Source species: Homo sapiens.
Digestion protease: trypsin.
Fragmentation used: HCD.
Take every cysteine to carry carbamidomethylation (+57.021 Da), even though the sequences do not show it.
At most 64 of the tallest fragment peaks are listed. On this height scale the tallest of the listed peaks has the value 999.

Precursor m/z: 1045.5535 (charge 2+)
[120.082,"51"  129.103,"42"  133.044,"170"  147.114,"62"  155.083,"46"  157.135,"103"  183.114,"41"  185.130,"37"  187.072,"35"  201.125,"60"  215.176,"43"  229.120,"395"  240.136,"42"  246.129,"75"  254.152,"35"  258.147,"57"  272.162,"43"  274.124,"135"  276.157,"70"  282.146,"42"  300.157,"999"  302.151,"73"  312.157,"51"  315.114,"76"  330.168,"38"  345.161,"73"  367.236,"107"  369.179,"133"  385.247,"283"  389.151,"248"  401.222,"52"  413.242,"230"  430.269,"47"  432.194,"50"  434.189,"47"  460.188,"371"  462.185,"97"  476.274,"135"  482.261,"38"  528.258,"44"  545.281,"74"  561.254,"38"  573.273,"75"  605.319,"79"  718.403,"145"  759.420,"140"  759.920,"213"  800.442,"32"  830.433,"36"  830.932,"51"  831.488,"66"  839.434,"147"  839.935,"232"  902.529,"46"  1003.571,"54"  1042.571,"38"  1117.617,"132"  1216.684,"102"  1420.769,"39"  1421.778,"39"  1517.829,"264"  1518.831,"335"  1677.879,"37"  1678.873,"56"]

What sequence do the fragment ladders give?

In neutral form, the 2+ precursor at m/z 1045.5535 has a mass of 2089.092 Da.

In the y series, reading runs from the C-terminus and begins at water plus a proton (19.018):
y1 147.114: +128.096 = K
y2 276.157: +129.043 = E
y4 476.274: +200.117 = maybe L/I + S, or T + V; order not shown
y5 605.319: +129.045 = E
y6 718.403: +113.084 = L/I
y7 831.488: +113.085 = L/I
y8 902.529: +71.041 = A
y9 1003.571: +101.042 = T
y10 1117.617: +114.046 = N
y11 1216.684: +99.067 = V
y13 1420.769: +204.085 = maybe F + G; order not shown
y14 1517.829: +97.060 = P
Last y ion to whole peptide (MH+): 572.27 = a stretch that the mass alone does not identify

b ions: N-terminus first, starting mass one proton (1.007):
b2 229.120: +228.113 = maybe D + L/I, or E + V, or M + P; order not shown
b3 300.157: +71.037 = A
b4 413.242: +113.085 = L/I
b5 573.273: +160.031 = C(+57.02)

That gives [228.113]ALCP[204.085]VNTALLE[200.117]EK; these steps do not settle the rest. Leu and Ile weigh the same, so both are written L.

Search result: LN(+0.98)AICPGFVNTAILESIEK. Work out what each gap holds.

Gap 228.113 -> LN(+0.98) (228.111)
Gap 204.085 -> GF (204.090)
Gap 200.117 -> SI (200.116)
The whole peptide comes to 2089.077 Da, against 2089.092 measured.

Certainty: 99%
Peak assignments: immonium F (120.082), y1-H2O (129.103), immonium C(cam) (133.044), y1 (147.114), PG internal (155.083), AI-CO internal (157.135), AI internal (185.130), N(+0.98)A internal (187.072), a2 (201.125), b2 (229.120), IC-CO internal (246.129), y2-H2O (258.147), a3 (272.162), IC internal (274.124), y2 (276.157), b3-H2O (282.146), b3 (300.157), PGF internal (302.151), LES-H2O internal (312.157), CPG internal (315.114), LES internal (330.168), AIC internal (345.161), a4 (385.247), PGFV internal (401.222), b4 (413.242), N(+0.98)AIC internal (460.188), CPGF internal (462.185), y4 (476.274), a5 (545.281), b5 (573.273), y5 (605.319), y6 (718.403), y14++ (759.420), y14++ M+1 (759.920), y15-H2O++ (830.433), y15-H2O++ M+1 (830.932), y7 (831.488), y15++ (839.434), y15++ M+1 (839.935), y8 (902.529), y9 (1003.571), y10 (1117.617), y11 (1216.684), y13 (1420.769), y13 M+1 (1421.778), y14 (1517.829), y14 M+1 (1518.831)